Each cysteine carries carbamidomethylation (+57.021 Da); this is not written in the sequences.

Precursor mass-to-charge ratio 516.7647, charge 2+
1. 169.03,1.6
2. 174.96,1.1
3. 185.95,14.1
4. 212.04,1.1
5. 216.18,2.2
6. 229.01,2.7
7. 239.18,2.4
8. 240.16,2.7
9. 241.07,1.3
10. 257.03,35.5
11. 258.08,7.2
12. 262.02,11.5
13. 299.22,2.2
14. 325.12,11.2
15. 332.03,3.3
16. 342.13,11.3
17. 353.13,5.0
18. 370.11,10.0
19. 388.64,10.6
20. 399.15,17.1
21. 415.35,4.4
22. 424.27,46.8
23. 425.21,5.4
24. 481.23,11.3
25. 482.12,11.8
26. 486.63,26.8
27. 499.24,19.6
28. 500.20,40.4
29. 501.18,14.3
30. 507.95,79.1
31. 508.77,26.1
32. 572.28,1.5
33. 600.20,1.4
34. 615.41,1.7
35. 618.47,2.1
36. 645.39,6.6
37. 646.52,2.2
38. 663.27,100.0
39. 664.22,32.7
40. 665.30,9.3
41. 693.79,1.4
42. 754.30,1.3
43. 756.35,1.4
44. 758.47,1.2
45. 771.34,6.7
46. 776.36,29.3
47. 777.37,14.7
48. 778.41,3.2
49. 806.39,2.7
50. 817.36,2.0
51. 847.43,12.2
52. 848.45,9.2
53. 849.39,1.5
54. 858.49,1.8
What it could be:
* ANALYTHSR 99%
PTMs: none; Mass error: +0.0 ppm; From protein: Protein FAM83B (FAM83B, Q5T0W9); Order not fixed by the main ion series: S8-R9
Fragment ions:
ion	m/z
b2-NH3	169.03
b2	185.95
a3	229.01
b3-H2O	239.18
b3-NH3	240.16
b3	257.03
y2	262.02
y5 2+	332.03
a4	342.13
b4-NH3	353.13
b4	370.11
y6 2+	388.64
y3	399.15
y7 2+	424.27
y8 2+	481.23
y4-H2O	482.12
y4	500.20
y4 iso1	501.18
prec-H2O 2+	507.95
y5-H2O	645.39
y5-H2O iso1	646.52
y5	663.27
y5 iso1	664.22
b7-NH3	754.30
b7	771.34
y6	776.36
y6 iso1	777.37
y7	847.43

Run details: Sample source (organism): Homo sapiens. Proteins were subjected to digestion with trypsin. Low-resolution MS/MS; allow 0.5 m/z on fragment masses.